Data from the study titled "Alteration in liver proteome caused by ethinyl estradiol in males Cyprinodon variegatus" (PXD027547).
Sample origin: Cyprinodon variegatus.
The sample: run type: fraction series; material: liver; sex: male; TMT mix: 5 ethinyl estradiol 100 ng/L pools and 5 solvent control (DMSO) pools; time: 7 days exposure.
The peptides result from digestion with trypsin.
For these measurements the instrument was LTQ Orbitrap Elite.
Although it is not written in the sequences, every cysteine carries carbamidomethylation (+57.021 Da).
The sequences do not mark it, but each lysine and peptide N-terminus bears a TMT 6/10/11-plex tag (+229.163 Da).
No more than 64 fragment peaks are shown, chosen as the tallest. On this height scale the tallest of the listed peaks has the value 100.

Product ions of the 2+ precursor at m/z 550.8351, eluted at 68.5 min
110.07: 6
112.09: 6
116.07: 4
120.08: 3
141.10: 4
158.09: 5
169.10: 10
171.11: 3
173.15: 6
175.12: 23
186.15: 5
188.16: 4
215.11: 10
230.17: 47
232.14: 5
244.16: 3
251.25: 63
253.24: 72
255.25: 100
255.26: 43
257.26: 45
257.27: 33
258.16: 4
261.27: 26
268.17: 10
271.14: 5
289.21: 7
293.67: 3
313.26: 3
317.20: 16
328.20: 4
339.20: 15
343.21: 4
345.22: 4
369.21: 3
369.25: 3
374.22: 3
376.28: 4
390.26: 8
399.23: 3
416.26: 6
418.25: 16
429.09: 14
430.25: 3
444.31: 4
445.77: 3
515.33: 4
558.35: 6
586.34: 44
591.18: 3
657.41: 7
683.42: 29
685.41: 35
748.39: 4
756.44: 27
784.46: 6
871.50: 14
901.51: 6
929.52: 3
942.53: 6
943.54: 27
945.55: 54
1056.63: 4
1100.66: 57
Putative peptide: STPAVAIGR - very high
Mods: only the fixed ones
Formula: C45[13C]4H86N13[15N]O14
Error: +0.4 ppm
Matched intensity: 40%
Protein match: Enoyl-CoA hydratase domain-containing protein 3, mitochondrial (A0A3Q2DQE2)
Protein positions: 172-180
Termini: one end was not made by the enzyme
Fragment annotation: 1100.66 (prec) | 230.17 (whole tag) | 586.34 (b4) | 685.41 (b5) | 683.42 (y7) | 756.44 (b6) | 175.12 (y1) | 418.25 (b2) | 317.20 (b1) | 339.20 (internal PAVA) | 215.11 (y2-NH3) | 268.17 (internal PAV) | 390.26 (a2) | 289.21 (a1) | 657.41 (a5) | 558.35 (a4) | 784.46 (y8) | 416.26 (y4) | 112.09 (immonium R-NH3) | 158.09 (y1-NH3) | 232.14 (y2) | 345.22 (y3) | 328.20 (y3-NH3) | 515.33 (y5) | 399.23 (y4-NH3) | 369.21 (internal TPAV)